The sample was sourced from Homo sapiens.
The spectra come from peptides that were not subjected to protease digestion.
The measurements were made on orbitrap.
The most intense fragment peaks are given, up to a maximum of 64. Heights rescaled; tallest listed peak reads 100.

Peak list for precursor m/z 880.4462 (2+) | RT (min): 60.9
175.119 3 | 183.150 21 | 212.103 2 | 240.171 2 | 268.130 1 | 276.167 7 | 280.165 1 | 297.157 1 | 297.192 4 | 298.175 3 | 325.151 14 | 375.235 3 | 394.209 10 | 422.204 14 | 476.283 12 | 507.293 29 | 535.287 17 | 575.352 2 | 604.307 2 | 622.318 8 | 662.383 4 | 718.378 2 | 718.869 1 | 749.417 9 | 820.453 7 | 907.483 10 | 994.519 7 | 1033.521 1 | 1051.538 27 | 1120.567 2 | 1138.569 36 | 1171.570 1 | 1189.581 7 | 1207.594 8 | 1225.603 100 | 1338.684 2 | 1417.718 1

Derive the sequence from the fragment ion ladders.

The precursor m/z of 880.4462 at charge 2+ translates to a neutral mass of 1758.878 Da.

y fragments, read from the C-terminus, starting with one water and one proton (19.018):
y1 175.119: +156.101 = R
y2 276.167: +101.048 = T
y3 375.235: +99.068 = V
y4 476.283: +101.048 = T
y5 575.352: +99.069 = V
y6 662.383: +87.031 = S
y7 749.417: +87.034 = S
y8 820.453: +71.036 = A
y9 907.483: +87.030 = S
y10 994.519: +87.036 = S
y11 1051.538: +57.019 = G
y12 1138.569: +87.031 = S
y13 1225.603: +87.034 = S
y14 1338.684: +113.081 = L/I
Subtracting the last y ion from MH+: 421.20 = a gap, left open

The b-ion series, read from the N-terminus, with a start of 1.007 (one proton):
b? 268.130: +267.123 = a gap, left open
b? 325.151: +57.021 = G
b? 422.204: +97.053 = P
b? 535.287: +113.083 = L/I
b? 622.318: +87.031 = S

Partial sequence: [gap 267.123]GPLSSGSSASSVTVTR. Any L could be I.

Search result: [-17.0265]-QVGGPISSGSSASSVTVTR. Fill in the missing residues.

267.123 Da is [-17.0265]-QVG, whose residues add up to 267.122.
The peptide's calculated mass is 1758.875 Da.

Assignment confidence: 99%
What each peak is: 175.119 = y1; 212.103 = internal-GGP; 268.130 = b3; 276.167 = y2; 280.165 = internal-PIS-H2O; 297.157 = a4; 298.175 = internal-PIS; 325.151 = b4; 375.235 = y3; 394.209 = a5; 422.204 = b5; 476.283 = y4; 507.293 = a6; 535.287 = b6; 575.352 = y5; 604.307 = b7-H2O; 622.318 = b7; 662.383 = y6; 718.378 = y15²⁺; 749.417 = y7; 820.453 = y8; 907.483 = y9; 994.519 = y10; 1033.521 = y11-H2O; 1051.538 = y11; 1120.567 = y12-H2O; 1138.569 = y12; 1207.594 = y13-H2O; 1225.603 = y13; 1338.684 = y14; 1417.718 = y15-H2O